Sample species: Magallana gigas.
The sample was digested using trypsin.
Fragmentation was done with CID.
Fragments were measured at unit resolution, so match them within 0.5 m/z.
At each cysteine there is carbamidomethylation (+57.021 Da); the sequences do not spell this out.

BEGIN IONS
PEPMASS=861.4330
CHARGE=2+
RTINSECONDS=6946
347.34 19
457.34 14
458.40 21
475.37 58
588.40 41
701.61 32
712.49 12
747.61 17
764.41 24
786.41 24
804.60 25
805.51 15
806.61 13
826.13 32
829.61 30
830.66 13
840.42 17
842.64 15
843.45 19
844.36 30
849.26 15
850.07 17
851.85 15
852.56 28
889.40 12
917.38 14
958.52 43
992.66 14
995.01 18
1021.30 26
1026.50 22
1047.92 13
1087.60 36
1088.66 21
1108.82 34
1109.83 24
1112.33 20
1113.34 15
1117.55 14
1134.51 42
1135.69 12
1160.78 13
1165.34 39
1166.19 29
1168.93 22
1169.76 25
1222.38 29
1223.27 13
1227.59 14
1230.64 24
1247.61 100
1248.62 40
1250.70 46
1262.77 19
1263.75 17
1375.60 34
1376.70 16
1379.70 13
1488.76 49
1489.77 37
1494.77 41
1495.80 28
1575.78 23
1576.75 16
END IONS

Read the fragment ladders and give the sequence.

In neutral form, the 2+ precursor at m/z 861.4330 has a mass of 1720.851 Da.

y series from the C-terminal end, starting value H2O + H+ (19.018):
y? 347.34: +328.32 = a gap that this step does not resolve
y? 475.37: +128.03 = K/Q
y? 588.40: +113.03 = L/I
y? 701.61: +113.21 = L/I
y? 829.61: +128.00 = K/Q
y? 958.52: +128.91 = E
y? 1087.60: +129.08 = E
y? 1250.70: +163.10 = Y
y? 1379.70: +129.00 = E
y? 1494.77: +115.07 = D
From the last y ion to the whole peptide (MH+): 227.09 = perhaps A + R, or K/Q + V, or L/I + N (order unknown)

b ions read from the N-terminal end; the starting point is a proton (1.007):
b? 764.41: +763.40 = a gap that this step does not resolve
b? 1021.30: +256.89 = perhaps A + W, or C(+57.02) + P, or E + K/Q, or R + T (order unknown)
b? 1134.51: +113.21 = L/I
b? 1247.61: +113.10 = L/I
b? 1375.60: +127.99 = K/Q
b? 1488.76: +113.16 = L/I
b? 1575.78: +87.02 = S
The whole peptide (MH+ - H2O) lies 128.07 above the last b ion, matching K/Q

Reading, N- to C-terminus: <227.09>DEYEE(K/Q)LL(K/Q)LS(K/Q) (unresolved stretches are given as masses). Read L as L or I.

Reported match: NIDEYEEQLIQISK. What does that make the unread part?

The gap of 227.09 is NI, calculated 227.127.
Its calculated mass is 1720.852 Da, and the precursor gives 1720.851.

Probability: 0.99
Explained peaks: {"y3": 347.34, "y4-18": 457.34, "y4": 475.37, "y5": 588.40, "y6": 701.61, "b6": 764.41, "y13^2+": 804.60, "y7": 829.61, "y7 iso1": 830.66, "precursor-18^2+": 852.56, "y8": 958.52, "b8": 1021.30, "y9": 1087.60, "y9 iso1": 1088.66, "b9-17": 1117.55, "b9": 1134.51, "b9 iso1": 1135.69, "b10-17": 1230.64, "b10": 1247.61, "b10 iso1": 1248.62, "y10": 1250.70, "b11": 1375.60, "b11 iso1": 1376.70, "y11": 1379.70, "b12": 1488.76, "b12 iso1": 1489.77, "y12": 1494.77, "y12 iso1": 1495.80, "b13": 1575.78, "b13 iso1": 1576.75}